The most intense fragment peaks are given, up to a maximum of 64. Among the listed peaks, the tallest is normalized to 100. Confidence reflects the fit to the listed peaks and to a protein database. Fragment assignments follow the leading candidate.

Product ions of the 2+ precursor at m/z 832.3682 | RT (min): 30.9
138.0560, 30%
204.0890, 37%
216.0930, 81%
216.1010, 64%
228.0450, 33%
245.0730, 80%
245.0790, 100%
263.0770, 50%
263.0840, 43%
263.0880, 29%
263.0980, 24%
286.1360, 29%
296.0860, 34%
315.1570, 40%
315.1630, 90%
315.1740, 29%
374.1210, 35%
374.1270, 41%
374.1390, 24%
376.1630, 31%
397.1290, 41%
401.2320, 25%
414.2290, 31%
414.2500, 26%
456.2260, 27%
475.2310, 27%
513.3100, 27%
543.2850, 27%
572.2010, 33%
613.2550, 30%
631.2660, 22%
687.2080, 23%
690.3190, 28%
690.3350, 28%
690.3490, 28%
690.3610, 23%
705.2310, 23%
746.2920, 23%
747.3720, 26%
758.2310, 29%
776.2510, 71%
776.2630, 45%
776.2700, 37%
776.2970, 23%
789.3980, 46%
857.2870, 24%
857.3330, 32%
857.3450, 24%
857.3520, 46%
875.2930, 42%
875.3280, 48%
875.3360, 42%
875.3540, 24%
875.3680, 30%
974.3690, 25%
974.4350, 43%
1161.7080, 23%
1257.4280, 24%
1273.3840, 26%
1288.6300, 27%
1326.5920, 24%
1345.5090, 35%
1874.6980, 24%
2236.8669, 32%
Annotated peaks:
y2 +DE 263.09
y3 +L 376.16
y4 +V 475.23
y6 +SQ 690.34
y7 +V 789.40
b2 +DE 245.08
b3 +E 374.12
b6 +ESD 705.23
b7 +A 776.26
b8 +V 875.33
b6-H2O 687.21
b7-H2O 758.23
b8-H2O 857.33
DAV internal 286.14
VSQ internal 315.16
VVSQ internal 414.23
Proposed peptide: DEEESDAVVSQVLDE [0.99]
Chemical formula: C67H106N16O33 | Theoretical neutral mass: 1662.7108 Da | Precursor error: +6.6 ppm | Bonds covered: 9 of 14 | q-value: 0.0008 | Protein match: Charged multivesicular body protein 2a (CHMP2A, O43633) | Residues: 156-170 | Observed mass: 1662.722 Da

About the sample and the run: Organism(s): Homo sapiens. Sample details: run type: fraction series; strain: IHW09075; material: HLA-homozygous B lymphoblastoid cells; medium: RPMI with 15% fetal bovine serum and sodium pyruvate; extract: HLA-DQ-bound peptides (SPVL3 antibody affinity eluate); fraction: RP-HPLC fraction 22. Enzyme: none (no digestion step). Mass spectrometer: TripleTOF 5600.